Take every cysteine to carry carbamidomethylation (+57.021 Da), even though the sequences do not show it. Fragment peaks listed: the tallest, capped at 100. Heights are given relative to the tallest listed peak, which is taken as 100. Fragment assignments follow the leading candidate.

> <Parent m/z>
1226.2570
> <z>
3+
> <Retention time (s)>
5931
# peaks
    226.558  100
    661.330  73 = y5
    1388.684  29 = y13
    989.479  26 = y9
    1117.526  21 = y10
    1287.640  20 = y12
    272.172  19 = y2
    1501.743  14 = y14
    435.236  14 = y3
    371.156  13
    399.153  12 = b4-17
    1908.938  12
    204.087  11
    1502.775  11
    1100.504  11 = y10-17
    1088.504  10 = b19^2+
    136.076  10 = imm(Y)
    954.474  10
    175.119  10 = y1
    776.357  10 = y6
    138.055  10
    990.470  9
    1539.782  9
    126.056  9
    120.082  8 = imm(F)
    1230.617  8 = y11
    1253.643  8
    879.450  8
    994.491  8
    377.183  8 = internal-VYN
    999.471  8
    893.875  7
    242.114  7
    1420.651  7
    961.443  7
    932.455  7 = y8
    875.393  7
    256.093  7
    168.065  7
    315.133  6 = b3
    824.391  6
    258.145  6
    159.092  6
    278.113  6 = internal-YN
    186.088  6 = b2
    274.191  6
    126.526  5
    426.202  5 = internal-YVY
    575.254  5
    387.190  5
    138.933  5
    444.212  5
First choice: GQETPGEDPFHLQSYVYNLITGLQGGVDPEYPR
Reliability: very likely, 90%
Formula: C165H242N42O54; Precursor mass error: +0.3 ppm; Bond coverage: 14 of 32; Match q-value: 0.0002; Observed mass: 3675.749 Da; Order not fixed by the main ion series: G1-Q2, T4-L19, G26-V27, P29-E30

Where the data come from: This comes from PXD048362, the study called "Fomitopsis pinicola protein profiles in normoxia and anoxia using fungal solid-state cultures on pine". The sample was taken from Fomitopsis pinicola. For digestion, trypsin was used. MS/MS acquired on Orbitrap Exploris 480.